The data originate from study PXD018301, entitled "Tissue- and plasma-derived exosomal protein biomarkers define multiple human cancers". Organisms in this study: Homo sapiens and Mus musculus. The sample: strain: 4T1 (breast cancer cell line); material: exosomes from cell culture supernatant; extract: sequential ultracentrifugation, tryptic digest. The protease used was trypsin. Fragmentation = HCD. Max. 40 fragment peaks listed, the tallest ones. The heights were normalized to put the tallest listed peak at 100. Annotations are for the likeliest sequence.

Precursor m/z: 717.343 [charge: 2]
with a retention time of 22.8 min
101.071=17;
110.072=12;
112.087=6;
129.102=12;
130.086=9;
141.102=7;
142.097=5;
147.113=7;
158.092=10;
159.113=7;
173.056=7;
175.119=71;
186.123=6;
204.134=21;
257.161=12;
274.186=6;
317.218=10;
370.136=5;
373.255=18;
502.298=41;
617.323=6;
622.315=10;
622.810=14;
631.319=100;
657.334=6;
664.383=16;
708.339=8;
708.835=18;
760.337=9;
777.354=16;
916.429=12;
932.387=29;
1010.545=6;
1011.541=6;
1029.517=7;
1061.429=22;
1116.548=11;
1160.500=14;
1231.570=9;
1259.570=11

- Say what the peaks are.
  175.119 [y1] | 274.186 [y2] | 373.255 [y3] | 502.298 [y4] | 617.323 [y5] | 777.354 [y6] | 631.319 [y10^2+] | 173.056 [b2] | 657.334 [b6] | 932.387 [b8] | 1061.429 [b9] | 1160.500 [b10] | 1259.570 [b11] | 158.092 [y1-NH3] | 257.161 [y2-NH3] | 916.429 [y7-NH3] | 1029.517 [y8-NH3] | 1116.548 [y9-NH3] | 622.315 [y10-H2O^2+] | 622.810 [y10-NH3^2+] | 370.136 [b4-H2O] | 1231.570 [a11] | 708.339 [parent-H2O^2+] | 708.835 [parent-NH3^2+] | 101.071 [imm. Q] | 112.087 [imm. R-NH3]

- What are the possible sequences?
  GDQSLRC(cam)DEVVR
Match confidence: high

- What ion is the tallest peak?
  Assignment for m/z 631.319: y10^2+, i.e. the last 10 residues (QSLRCDEVVR), charge 2+.

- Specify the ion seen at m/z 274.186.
  The ion y2 gives the peak at m/z 274.186; it corresponds to the last 2 residues (VR), charge 1+.